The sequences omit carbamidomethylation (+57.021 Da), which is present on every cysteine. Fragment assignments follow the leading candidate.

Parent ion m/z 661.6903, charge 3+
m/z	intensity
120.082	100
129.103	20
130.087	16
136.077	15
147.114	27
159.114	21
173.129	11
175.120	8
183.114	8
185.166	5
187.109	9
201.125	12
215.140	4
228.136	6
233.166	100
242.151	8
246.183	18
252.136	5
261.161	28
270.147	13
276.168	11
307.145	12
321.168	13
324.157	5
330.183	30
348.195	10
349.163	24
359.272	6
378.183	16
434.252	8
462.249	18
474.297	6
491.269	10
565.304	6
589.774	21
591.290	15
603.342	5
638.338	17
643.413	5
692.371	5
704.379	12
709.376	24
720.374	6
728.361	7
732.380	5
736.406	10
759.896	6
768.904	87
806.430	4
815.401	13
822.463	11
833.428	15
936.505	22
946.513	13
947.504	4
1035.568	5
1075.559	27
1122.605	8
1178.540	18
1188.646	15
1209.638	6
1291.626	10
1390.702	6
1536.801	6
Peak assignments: {"147.114": "y1 +K", "246.183": "y2 +V", "359.272": "y3 +L", "474.297": "y4 +D", "603.342": "y5 +E", "732.380": "y6 +E", "833.428": "y7 +T", "946.513": "y8 +I", "1075.559": "y9 +E", "1188.646": "y10 +I", "720.374": "y13++ +GGH", "1536.801": "y14 +P", "768.904": "y14++", "261.161": "b2 +FI", "348.195": "b3 +S", "129.103": "y1-H2O", "130.087": "y1-NH3", "759.896": "y14-H2O++", "330.183": "b3-H2O", "233.166": "a2", "159.114": "int(SV-CO)", "173.129": "int(IS-CO)", "183.114": "int(IS-H2O)", "187.109": "int(SV)", "201.125": "int(IS)", "215.140": "int(IT)", "349.163": "int(PGGH)", "462.249": "int(PGGHI)", "591.290": "int(PGGHIE)", "120.082": "Imm-F"}
Peptide candidates:
1. FISVPGGHIEITEEDLVK (confidence 0.99)
Formula: C90H143N21O29
Calculated mass: 1982.0361 Da
Precursor error: +6.6 ppm
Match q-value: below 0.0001
Precursor neutral mass: 1982.049 Da
Residues whose order the peaks leave open: F1-I2, G6-H8

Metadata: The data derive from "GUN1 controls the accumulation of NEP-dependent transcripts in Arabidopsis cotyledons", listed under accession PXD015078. The sample was taken from Arabidopsis thaliana. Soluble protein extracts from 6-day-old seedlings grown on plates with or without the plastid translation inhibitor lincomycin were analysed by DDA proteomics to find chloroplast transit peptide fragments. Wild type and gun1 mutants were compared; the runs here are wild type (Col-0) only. Sample conditions: strain: Col-0; genotype: wild type; material: seedlings (cotyledons); treatment: lincomycin; time: 6 days after sowing; extract: soluble protein fraction. The protease used was trypsin. For these measurements the instrument was Q Exactive.